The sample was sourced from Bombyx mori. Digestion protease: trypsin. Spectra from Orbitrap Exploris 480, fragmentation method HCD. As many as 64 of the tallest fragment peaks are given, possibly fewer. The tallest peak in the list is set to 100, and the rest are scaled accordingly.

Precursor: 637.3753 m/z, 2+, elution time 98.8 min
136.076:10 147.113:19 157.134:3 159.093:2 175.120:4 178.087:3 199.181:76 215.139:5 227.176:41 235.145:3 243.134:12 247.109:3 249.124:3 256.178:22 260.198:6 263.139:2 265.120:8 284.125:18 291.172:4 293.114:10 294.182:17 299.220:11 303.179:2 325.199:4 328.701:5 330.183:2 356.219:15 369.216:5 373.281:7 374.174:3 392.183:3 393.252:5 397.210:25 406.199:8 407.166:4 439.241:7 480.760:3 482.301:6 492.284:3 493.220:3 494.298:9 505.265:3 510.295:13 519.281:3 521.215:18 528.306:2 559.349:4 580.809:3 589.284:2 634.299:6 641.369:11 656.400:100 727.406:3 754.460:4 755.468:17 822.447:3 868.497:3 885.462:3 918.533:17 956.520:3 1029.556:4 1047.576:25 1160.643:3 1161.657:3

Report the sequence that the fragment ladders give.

The precursor's neutral mass is 1272.736 Da, given m/z 637.3753 and charge 2+.

Beginning at water plus a proton (19.018), read the y ions from the C-terminus:
y1 147.113: +128.095 = K
y2 260.198: +113.085 = L/I
y3 373.281: +113.083 = L/I
y 559.349: +186.068 = maybe W, or A + D, or E + G; order not shown
y 656.400: +97.051 = P
y 755.468: +99.068 = V
y 918.533: +163.065 = Y
y 1047.576: +129.043 = E
From the last y ion to the whole peptide (MH+): 226.17 = a gap consistent with L/I + L/I

b series, N-terminal end first, starting from the mass of a proton (1.007):
b2 227.176: +226.169 = a gap consistent with L/I + L/I
b3 356.219: +129.043 = E
b4 519.281: +163.062 = Y

Putting the steps together: <gap 226.169>EYVP<gap 186.068>LLK. This is not a full sequence. I and L are not distinguished.

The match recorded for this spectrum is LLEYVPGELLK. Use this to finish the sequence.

LL weighs 226.168, for the gap of 226.169.
GE weighs 186.064, for the gap of 186.068.
Whole peptide: calculated 1272.733 Da, measured 1272.736.

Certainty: high, 99%
What each peak is: 136.076 = Imm-Y; 147.113 = y1; 199.181 = a2; 215.139 = int. LE-CO; 227.176 = b2; 235.145 = int. YV-CO; 243.134 = int. LE; 260.198 = y2; 263.139 = int. YV; 265.120 = int. EY-CO; 284.125 = int. PGE; 293.114 = int. EY; 328.701 = y6 2+; 356.219 = b3; 373.281 = y3; 374.174 = int. EYV-H2O; 392.183 = int. EYV; 397.210 = int. PGEL; 406.199 = int. LEY; 505.265 = int. LEYV; 510.295 = int. PGELL; 519.281 = b4; 559.349 = y5; 656.400 = y6; 755.468 = y7; 918.533 = y8; 1029.556 = y9-H2O; 1047.576 = y9